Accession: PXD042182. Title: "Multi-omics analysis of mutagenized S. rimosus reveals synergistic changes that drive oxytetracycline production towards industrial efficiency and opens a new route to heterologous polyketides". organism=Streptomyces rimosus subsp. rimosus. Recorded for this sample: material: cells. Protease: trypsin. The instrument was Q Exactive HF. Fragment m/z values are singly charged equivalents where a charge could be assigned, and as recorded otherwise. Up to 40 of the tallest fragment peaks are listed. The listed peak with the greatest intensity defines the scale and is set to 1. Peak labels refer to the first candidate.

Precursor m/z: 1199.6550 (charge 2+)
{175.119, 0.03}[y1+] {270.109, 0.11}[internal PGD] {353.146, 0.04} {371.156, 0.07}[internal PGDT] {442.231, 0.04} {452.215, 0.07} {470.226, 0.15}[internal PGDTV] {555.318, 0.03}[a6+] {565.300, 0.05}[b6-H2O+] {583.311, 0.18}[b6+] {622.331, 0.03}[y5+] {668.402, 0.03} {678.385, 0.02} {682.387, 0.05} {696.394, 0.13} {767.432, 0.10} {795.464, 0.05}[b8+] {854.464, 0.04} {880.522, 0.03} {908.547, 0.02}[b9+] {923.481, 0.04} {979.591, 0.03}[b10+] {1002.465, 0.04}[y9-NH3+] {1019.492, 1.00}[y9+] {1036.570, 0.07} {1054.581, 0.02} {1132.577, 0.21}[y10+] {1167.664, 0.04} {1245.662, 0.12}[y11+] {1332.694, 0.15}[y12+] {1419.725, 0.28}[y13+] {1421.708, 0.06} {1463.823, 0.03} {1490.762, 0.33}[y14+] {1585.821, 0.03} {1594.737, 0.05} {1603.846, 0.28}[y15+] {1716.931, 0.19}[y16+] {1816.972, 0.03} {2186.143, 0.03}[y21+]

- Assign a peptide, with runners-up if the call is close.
  IVPGDTVILASSLIPGNENAVYR
Confidence: 0.99

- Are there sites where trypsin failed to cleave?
  None.

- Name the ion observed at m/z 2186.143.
  The ion at m/z 2186.143 is y21+, corresponding to the last 21 residues (PGDTVILASSLIPGNENAVYR), charge 1+.

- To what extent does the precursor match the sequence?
  Theory gives m/z 1199.6525; the error is then +2.1 ppm.

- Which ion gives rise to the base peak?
  The ion observed at m/z 1019.492 is y9+. It represents the last 9 residues (PGNENAVYR), charge 1+.